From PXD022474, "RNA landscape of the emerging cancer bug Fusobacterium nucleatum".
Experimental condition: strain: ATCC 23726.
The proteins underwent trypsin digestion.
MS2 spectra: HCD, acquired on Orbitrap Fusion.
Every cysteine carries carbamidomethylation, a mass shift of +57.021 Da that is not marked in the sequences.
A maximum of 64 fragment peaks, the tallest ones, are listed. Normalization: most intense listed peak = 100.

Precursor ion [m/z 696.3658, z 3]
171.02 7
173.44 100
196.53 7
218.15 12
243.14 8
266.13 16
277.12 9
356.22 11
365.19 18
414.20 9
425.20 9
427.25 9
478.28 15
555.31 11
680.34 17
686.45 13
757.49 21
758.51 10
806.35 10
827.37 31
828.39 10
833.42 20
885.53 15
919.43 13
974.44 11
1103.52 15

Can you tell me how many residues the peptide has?
Length: 19 residues.

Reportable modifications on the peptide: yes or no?
Yes, specifically oxidation on M8.

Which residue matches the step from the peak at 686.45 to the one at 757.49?
The gap is 71.04, which matches alanine (A), residue mass 71.04.

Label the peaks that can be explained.
218.15 -> y2, 266.13 -> b3, 277.12 -> internal FE, 356.22 -> internal IEL, 365.19 -> b4, 478.28 -> b5, 680.34 -> b7, 686.45 -> y6, 757.49 -> y7, 827.37 -> b8, 974.44 -> b9

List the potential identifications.
GAHVISDM[Oxidation]FEVQAIELIAK (99%)

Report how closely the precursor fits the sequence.
The calculated m/z comes out at 696.3662, for an error of -0.6 ppm.

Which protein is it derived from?
Alcohol dehydrogenase, iron-dependent (HMPREF0397_0443, D5RB58), residues 207 to 225.

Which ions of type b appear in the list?
b3, b4, b5, b7, b8 and b9.